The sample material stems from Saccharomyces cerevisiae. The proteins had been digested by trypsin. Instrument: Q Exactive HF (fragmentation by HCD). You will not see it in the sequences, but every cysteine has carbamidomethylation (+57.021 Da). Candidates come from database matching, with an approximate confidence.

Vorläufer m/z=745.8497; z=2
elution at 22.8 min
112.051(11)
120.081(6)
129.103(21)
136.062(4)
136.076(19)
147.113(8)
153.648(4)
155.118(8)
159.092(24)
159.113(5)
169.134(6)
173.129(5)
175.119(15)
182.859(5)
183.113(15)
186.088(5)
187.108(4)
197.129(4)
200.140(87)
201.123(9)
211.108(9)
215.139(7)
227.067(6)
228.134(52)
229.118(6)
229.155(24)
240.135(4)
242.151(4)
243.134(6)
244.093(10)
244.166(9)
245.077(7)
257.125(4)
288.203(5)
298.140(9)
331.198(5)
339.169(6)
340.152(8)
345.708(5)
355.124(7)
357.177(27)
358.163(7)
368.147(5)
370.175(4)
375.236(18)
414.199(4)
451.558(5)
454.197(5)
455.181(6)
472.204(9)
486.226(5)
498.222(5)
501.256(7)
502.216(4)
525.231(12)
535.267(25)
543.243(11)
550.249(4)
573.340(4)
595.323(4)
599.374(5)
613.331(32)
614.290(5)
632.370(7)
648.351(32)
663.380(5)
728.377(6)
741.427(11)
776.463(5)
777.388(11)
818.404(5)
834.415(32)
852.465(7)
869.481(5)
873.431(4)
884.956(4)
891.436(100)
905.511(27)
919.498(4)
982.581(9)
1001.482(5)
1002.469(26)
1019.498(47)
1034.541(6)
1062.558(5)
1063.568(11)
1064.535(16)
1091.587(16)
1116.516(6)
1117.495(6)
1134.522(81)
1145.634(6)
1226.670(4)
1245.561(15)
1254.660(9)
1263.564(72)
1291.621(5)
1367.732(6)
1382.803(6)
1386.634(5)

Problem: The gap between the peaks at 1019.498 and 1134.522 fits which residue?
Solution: It works out to 115.024, which fits aspartate (D) (residue mass 115.027).

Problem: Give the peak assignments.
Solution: 175.119 y1, 288.203 y2, 375.236 y3, 535.267 y4, 648.351 y5, 777.388 y6, 834.415 y7, 891.436 y8, 1019.498 y9, 1134.522 y10, 1263.564 y11, 228.134 b2, 357.177 b3, 472.204 b4, 873.431 y8-H2O, 1001.482 y9-H2O, 1002.469 y9-NH3, 1116.516 y10-H2O, 1117.495 y10-NH3, 1245.561 y11-H2O, 211.108 b2-NH3, 339.169 b3-H2O, 340.152 b3-NH3, 454.197 b4-H2O, 455.181 b4-NH3, 200.140 a2, 173.129 int SL-CO, 183.113 int SL-H2O, 186.088 int QG, 201.123 int SL, 215.139 int LE-CO, 227.067 int ED-H2O, 243.134 int LE, 244.093 int DQ, 245.077 int ED, 358.163 int LED

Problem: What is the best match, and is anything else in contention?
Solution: {"NLEDQGGELCSLR": 0.99}